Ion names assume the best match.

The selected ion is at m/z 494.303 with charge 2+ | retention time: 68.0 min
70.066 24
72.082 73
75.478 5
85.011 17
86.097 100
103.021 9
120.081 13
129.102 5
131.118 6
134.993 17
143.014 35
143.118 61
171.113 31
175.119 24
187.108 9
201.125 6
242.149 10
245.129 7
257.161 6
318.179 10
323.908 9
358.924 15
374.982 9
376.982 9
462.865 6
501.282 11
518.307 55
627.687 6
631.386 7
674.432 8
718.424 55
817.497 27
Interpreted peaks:
| m/z | ion |
|---|---|
| 70.066 | imm. P |
| 72.082 | imm. V |
| 86.097 | imm. L/I |
| 120.081 | imm. F |
| 143.118 | a2 |
| 171.113 | b2 |
| 175.119 | y1 |
| 187.108 | VS internal |
| 201.125 | SL internal |
| 245.129 | PF internal |
| 257.161 | y2-NH3 |
| 501.282 | y4-NH3 |
| 518.307 | y4 |
| 631.386 | y5 |
| 718.424 | y6 |
| 817.497 | y7 |
Candidate: GIVSLPFVR
Chance of being right: 99%
Not ruled out: -
PTMs: none; Formula: C47H78N12O11; Intensity explained: 74%; Bond coverage: 5 of 8

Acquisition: Enzyme: trypsin. How were the spectra acquired? On Q Exactive, using HCD.